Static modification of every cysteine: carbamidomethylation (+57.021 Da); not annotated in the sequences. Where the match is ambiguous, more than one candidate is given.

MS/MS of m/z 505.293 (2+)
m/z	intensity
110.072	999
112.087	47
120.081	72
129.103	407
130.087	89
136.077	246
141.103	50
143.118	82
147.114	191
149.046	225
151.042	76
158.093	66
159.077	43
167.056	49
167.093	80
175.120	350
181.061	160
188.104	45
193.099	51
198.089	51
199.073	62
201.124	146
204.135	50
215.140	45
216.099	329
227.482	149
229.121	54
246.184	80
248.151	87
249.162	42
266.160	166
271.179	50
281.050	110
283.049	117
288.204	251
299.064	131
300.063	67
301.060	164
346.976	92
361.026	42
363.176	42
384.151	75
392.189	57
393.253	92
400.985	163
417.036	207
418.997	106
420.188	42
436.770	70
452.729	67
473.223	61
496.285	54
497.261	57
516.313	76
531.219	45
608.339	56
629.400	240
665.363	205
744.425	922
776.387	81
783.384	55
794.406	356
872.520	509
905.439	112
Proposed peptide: HKDIVELR
ID confidence: 99%
Close rivals: none in contention
Mods: none | Calculated mass: 1008.5716 Da | Matched intensity: 42% | Cleavages seen: 6 of 7 | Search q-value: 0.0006 | Measured neutral mass: 1008.571 Da | Residues the ladder does not order: V5-E6
Peaks accounted for:
175.120	y1 +R
288.204	y2 +L
516.313	y4 +VE
629.400	y5 +I
744.425	y6 +D
872.520	y7 +K
436.770	y7 2+
266.160	b2 +HK
158.093	y1-NH3
271.179	y2-NH3
248.151	b2-H2O
363.176	b3-H2O
496.285	p-H2O 2+
110.072	immonium H
112.087	immonium R-NH3

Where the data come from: Protease for the digest: trypsin. Fragmentation by HCD; spectra measured on Q Exactive HF.